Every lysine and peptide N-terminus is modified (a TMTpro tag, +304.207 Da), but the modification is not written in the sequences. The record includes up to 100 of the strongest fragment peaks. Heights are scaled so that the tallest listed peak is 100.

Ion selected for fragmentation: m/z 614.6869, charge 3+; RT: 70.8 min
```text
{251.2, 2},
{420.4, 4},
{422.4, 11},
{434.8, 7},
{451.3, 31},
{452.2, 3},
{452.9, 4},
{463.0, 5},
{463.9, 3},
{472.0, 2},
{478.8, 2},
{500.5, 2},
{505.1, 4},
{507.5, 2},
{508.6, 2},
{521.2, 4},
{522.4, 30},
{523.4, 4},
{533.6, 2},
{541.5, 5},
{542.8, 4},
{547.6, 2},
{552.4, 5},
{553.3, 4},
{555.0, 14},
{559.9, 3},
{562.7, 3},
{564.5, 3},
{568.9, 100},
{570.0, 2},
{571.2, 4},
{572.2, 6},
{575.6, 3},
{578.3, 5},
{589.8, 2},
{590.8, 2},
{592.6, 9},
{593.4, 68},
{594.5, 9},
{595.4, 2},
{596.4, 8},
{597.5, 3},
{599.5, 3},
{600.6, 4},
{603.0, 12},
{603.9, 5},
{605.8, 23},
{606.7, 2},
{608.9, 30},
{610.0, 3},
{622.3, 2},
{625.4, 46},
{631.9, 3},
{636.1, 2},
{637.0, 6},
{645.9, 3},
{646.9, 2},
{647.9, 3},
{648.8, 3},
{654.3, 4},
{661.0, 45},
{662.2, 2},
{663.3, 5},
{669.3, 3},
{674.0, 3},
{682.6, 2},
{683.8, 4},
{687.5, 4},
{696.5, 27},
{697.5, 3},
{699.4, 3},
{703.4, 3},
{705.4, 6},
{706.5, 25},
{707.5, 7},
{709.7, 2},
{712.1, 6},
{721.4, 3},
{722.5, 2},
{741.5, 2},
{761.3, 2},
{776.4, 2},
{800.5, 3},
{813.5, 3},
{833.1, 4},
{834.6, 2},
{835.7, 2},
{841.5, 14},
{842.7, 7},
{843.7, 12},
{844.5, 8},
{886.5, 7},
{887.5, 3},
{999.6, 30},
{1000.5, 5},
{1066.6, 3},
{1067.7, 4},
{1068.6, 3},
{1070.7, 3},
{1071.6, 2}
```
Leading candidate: DMYTALHIAAK
Confidence: very strong, 99%
Formula: C71[13C]14H138N16[15N]4O22S; Monoisotopic mass: 1841.0366 Da; Intensity explained: 61%; Measured neutral mass: 1841.039 Da
Peaks accounted for: y1 = 451.3, y2 = 522.4, y3 = 593.4, y4 = 706.5, y5 = 843.7, y5²⁺ = 422.4, b5 = 886.5, b6 = 999.6, b7²⁺ = 568.9, b8²⁺ = 625.4, b9²⁺ = 661.0, b10²⁺ or b3-H2O = 696.5, p-H2O³⁺ = 608.9, y1 M+1 = 452.2, y3 M+1 = 594.5, y4 M+1 = 707.5, y5 M+1 = 844.5, b5 M+1 = 887.5, b6 M+1 = 1000.5

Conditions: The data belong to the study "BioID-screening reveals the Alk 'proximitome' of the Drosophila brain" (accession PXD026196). Derived from Drosophila melanogaster. Proteins were cut into peptides with trypsin. Acquired on Orbitrap Fusion Lumos with CID. Fragment tolerance: 0.5 m/z.